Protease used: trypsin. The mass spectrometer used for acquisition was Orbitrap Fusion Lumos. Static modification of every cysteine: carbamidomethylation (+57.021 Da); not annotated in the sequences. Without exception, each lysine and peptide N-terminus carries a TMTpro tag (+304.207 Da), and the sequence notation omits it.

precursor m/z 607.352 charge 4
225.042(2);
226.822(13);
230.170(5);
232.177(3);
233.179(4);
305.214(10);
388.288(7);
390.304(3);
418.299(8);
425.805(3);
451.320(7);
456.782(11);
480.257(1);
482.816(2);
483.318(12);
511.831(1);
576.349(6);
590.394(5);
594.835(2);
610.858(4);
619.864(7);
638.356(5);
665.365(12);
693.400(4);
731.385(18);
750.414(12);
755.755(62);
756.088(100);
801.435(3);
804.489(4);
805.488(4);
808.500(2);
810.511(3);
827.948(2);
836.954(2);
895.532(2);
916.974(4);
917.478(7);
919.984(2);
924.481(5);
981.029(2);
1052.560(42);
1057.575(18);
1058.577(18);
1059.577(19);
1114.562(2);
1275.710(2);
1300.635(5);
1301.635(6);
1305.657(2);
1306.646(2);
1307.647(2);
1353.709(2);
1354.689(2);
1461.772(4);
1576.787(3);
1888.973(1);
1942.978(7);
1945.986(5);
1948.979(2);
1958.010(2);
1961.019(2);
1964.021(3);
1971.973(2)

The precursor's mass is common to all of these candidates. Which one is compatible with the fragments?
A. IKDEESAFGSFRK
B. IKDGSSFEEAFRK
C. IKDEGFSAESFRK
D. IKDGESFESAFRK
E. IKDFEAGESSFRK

Best fit: D

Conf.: 99%
Interpreted peaks: 305.214 cleaved tag, 390.304 a1, 418.299 b1, 425.805 b2^2, 451.320 y1, 456.782 y5^2, 483.318 b3^2, 511.831 b4^2, 576.349 b5^2, 590.394 y2-17, 594.835 y7^2, 610.858 b6-18^2, 619.864 b6^2, 638.356 y8^2, 693.400 b7^2, 731.385 y10^2, 801.435 b9^2, 808.500 y4-17, 827.948 b10-18^2, 836.954 b10^2, 895.532 y5-17, 1275.710 y8, 1461.772 y10, 1576.787 y11